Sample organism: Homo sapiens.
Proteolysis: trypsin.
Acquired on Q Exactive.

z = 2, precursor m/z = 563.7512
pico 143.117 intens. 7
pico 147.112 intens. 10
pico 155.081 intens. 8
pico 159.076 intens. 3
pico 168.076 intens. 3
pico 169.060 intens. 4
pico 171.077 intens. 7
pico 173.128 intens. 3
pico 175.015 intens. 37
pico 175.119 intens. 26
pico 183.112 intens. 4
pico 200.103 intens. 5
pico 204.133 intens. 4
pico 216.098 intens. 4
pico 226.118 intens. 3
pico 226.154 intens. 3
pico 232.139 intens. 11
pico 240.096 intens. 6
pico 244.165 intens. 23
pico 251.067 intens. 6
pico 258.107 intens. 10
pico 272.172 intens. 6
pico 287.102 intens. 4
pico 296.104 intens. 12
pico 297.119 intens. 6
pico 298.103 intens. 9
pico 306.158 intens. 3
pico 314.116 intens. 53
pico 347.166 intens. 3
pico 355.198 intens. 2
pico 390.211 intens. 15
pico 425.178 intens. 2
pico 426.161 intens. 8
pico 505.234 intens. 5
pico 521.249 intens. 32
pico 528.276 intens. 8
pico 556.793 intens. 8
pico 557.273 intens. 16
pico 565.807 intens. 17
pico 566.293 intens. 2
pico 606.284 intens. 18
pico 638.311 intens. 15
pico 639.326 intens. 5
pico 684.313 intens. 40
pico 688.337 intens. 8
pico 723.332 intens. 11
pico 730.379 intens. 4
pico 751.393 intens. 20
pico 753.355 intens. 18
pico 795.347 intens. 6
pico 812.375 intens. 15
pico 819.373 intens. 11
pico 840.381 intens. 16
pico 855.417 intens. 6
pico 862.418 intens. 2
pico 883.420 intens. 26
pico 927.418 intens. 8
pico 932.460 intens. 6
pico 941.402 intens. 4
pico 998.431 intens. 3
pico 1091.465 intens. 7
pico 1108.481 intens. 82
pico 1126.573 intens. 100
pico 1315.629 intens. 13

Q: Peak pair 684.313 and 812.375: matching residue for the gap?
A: The separation is 128.062, consistent with glutamine (Q) at residue mass 128.059.

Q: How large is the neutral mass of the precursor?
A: It is 1125.488 Da, since (m/z − 1.00728) × 2 gives that value.

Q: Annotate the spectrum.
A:
m/z 175.119: y1 +R
m/z 390.211: y3 +NT
m/z 521.249: y4 +M
m/z 684.313: y5 +Y
m/z 812.375: y6 +Q
m/z 941.402: y7 +E
m/z 998.431: y8 +G
m/z 795.347: y6-NH3
m/z 168.076: b2-H2O
m/z 169.060: b2-NH3
m/z 297.119: b3-H2O
m/z 298.103: b3-NH3
m/z 425.178: b4-H2O
m/z 426.161: b4-NH3

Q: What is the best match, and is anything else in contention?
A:
* QGEQYMNTR, probability 0.99

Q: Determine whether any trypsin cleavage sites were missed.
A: Count: 0.